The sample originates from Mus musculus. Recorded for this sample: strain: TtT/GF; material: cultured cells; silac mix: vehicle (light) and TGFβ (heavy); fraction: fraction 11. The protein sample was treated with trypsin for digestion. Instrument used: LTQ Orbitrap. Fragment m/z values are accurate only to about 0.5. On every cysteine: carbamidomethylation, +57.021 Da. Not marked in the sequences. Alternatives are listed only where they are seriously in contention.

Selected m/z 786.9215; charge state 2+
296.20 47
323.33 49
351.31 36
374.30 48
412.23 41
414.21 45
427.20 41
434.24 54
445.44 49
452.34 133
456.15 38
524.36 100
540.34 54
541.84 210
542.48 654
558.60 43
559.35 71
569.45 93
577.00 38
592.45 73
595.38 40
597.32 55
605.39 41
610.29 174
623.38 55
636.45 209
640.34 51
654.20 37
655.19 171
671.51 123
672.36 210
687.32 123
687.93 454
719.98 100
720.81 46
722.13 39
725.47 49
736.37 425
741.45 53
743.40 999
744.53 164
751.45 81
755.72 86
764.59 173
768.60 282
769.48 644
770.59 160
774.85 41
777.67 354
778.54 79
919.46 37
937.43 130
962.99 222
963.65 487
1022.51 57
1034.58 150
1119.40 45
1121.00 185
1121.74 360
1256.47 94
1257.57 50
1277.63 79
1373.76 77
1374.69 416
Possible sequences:
1) TPPGVSAPTEPLLCK[+6.0201] (confident)
Molecular formula: C63[13C]6H115N17O22S; Precursor error: -2.5 ppm; Matched intensity: 36%; Bond coverage: 6 of 14; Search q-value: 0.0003; Precursor neutral mass: 1571.828 Da; Order not fixed by the main ion series: G4-V5, S6-A7, P8-E10, P11-K15
Peaks accounted for: 434.24 -> b5-18; 452.34 -> b5; 592.45 -> b7-18; 610.29 -> b7; 636.45 -> y5; 687.93 -> y13^2; 736.37 -> y14^2; 777.67 -> p-18^2; 919.46 -> b10-18; 937.43 -> b10; 963.65 -> y8; 1034.58 -> y9 or b11; 1121.74 -> y10; 1277.63 -> y12; 1374.69 -> y13